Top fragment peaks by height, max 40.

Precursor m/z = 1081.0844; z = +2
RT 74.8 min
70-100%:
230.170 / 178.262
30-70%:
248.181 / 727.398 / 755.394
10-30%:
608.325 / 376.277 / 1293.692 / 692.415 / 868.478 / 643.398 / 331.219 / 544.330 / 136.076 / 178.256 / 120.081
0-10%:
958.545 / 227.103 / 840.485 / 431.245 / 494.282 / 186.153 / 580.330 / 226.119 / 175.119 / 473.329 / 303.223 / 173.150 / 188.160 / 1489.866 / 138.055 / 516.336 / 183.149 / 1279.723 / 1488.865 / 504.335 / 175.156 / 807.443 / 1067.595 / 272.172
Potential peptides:
1) [TMT6plex]-TYNFLPEFLDSTQK[TMT6plex], confident
Modifications: a TMT 6/10/11-plex tag on the N-terminus and a TMT 6/10/11-plex tag on K14; Chemical formula: C95[13C]8H155N19[15N]2O29; Precursor mass error: +1.6 ppm; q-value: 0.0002; Source protein: Leukocyte elastase inhibitor (Serpinb1, G3GWX6); Protein positions: 97-110; Species: Cricetulus griseus; Precursor neutral mass: 2160.154 Da
Marked peaks: intact tag = 230.170 | a4 = 727.398 | b4 = 755.394 | b3 = 608.325 | y1 = 376.277 | y9 = 1293.692 | y4 = 692.415 | b5 = 868.478 | b1 = 331.219 | immonium Y = 136.076 | immonium F = 120.081 | a5 = 840.485 | b2 = 494.282 | a3 = 580.330 | a1 = 303.223 | y2 = 504.335 | y5 = 807.443 | y7 = 1067.595
Likely interfering peptide: [TMT6plex]-SNLVISDPIPGAK[TMT6plex]PLPVPPELAPFVGR, charge 3, m/z 1080.31; its peaks: y1 = 175.119 | b2 = 431.245 | b3 = 544.330 | b4 = 643.398 | b7 = 958.545 | y14 = 1488.865

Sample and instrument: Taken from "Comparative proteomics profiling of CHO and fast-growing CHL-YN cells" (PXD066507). This one is from Cricetulus griseus. Experimental condition: tmt channels: CHO-K1-IgG cells, CHL-YN-IgG cells, lung tissue (triplicates); fraction: 24. Proteins were digested with trypsin. Instrument: Orbitrap Fusion Lumos, HCD.